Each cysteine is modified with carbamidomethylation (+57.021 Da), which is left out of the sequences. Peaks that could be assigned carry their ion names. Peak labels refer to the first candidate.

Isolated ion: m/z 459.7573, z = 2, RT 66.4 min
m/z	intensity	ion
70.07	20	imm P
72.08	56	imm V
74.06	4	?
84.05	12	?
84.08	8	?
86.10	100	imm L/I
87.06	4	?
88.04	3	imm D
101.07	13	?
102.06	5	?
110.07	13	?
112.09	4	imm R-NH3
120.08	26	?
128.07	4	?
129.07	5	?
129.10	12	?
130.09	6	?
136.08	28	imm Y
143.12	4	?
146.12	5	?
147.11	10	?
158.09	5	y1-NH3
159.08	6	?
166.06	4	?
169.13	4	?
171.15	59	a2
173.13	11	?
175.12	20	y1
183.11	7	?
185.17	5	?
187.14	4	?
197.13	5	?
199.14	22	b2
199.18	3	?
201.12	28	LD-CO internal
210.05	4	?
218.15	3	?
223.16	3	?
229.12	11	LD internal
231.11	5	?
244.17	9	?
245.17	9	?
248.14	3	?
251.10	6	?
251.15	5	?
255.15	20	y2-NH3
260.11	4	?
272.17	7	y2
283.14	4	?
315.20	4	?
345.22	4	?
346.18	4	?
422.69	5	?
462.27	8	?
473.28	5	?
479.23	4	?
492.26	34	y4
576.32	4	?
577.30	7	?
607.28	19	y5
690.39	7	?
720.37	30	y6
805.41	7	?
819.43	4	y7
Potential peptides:
#1 VVLDGYPR (prob. 99%)
Modified residues: none
Formula: C42H67N11O12
Monoisotopic mass: 917.4971 Da
Matched intensity: 62%
Bond coverage: 6 of 7
Source protein: Probable adenylate kinase isoenzyme ZK673.2 (ZK673.2, Q09629)
Protein positions: 83-90
Neutral mass: 917.500 Da

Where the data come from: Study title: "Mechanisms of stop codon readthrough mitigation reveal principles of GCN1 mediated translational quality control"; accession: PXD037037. The study covers Caenorhabditis elegans and Homo sapiens. The digesting enzyme was trypsin. Instrument and fragmentation method: Q Exactive HF, HCD.